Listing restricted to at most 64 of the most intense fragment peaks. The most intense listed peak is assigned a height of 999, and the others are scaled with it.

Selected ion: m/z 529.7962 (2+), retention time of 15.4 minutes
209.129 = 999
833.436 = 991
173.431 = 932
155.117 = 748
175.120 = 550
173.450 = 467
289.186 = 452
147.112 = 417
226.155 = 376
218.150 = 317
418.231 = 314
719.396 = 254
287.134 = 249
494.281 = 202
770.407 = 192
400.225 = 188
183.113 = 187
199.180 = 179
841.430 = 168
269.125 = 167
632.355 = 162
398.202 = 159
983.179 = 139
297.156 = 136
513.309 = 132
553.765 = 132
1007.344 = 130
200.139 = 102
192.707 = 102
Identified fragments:
y1 +K 147.112
y2 +A 218.150
y3 +A 289.186
y4 +E 418.231
y6 +TI 632.355
y7 +S 719.396
y8 +N 833.436
b2 +(+26)-AK 226.155
b7 770.407
b8 +A 841.430
y2-H2O 200.139
y4-H2O 400.225
y5-H2O 513.309
b2-NH3 209.129
Best match: (+26)-AKNSTIEAAK
Certainty: fairly confident
Mods: an acetaldehyde adduct on the N-terminus; Error: +1.0 ppm; Matched intensity: 53%; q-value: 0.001; Protein: Aldehyde-alcohol dehydrogenase (adhE1, Q184F6); Taxon: Clostridioides difficile; Measured neutral mass: 1057.578 Da

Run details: The sample was taken from Clostridioides difficile 630. The proteins underwent trypsin digestion. Spectra from Orbitrap Fusion, fragmentation method HCD.